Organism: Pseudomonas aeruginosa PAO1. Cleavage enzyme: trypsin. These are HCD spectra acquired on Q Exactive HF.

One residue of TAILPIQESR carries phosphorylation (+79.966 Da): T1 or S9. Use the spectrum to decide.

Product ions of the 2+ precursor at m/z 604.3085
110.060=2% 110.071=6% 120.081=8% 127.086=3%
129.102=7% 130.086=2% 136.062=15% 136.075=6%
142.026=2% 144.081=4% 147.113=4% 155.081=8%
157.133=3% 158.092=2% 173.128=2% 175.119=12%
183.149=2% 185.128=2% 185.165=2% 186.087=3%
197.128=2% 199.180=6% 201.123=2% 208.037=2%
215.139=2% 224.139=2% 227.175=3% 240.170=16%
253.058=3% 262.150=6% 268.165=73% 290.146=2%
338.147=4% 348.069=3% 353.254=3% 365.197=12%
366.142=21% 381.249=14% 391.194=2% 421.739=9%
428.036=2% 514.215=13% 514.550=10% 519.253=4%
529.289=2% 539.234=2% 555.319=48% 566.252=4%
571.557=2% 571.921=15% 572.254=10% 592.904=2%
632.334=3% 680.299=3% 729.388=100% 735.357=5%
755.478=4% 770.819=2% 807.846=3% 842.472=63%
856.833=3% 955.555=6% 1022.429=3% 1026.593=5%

For b3 at 366.142, y6 at 729.388 and y7 at 842.472, T1 gives a match and placement on S9 gives none. Modified at T1: T(ph)AILPIQESR.

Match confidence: confident
Peak assignments: b2-H3PO4 = 155.081, int(AI-CO) = 157.133, y1-NH3 = 158.092, y1 = 175.119, int(AI) = 185.128, int(IL-CO) = 199.180, int(IL) = 227.175, b2 = 253.058, y2 = 262.150, b3-H3PO4 = 268.165, a3 = 338.147, y6(2+) = 365.197, b3 = 366.142, b4-H3PO4 = 381.249, y3 = 391.194, y7(2+) = 421.739, y4 = 519.253, p-H3PO4(2+) = 555.319, y5 = 632.334, y6 = 729.388, y7 = 842.472, y8 = 955.555, y9 = 1026.593